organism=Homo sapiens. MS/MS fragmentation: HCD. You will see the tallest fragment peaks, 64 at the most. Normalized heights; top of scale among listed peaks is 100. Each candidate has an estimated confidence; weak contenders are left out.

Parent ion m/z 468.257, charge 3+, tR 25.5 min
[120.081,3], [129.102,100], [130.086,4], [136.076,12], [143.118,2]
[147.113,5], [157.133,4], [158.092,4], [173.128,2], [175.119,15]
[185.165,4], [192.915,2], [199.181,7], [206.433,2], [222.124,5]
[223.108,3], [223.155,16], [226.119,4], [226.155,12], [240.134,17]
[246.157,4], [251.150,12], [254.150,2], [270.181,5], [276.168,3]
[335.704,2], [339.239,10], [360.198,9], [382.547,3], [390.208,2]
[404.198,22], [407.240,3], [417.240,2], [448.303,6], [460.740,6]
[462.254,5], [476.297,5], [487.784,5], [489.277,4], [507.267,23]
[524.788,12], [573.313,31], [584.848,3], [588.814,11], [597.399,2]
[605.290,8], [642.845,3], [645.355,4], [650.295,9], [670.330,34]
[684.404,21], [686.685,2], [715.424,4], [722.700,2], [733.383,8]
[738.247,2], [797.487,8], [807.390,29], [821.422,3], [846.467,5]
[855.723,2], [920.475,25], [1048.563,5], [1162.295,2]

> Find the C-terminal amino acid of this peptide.
It is arginine (R).

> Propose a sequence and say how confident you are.
EKPKLHYFNAR (firm)

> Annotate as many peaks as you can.
mz,ion
175.119,y1
246.157,y2
360.198,y3
507.267,y4
670.330,y5
807.390,y6
404.198,y6++
920.475,y7
460.740,y7++
1048.563,y8
524.788,y8++
573.313,y9++
382.547,y9+++
158.092,y1-NH3
240.134,b2-H2O
715.424,b6-H2O
462.254,precursor-H2O+++
223.155,int. LH-CO
226.155,int. KP
251.150,int. LH
339.239,int. PKL
476.297,int. PKLH
120.081,immonium F
136.076,immonium Y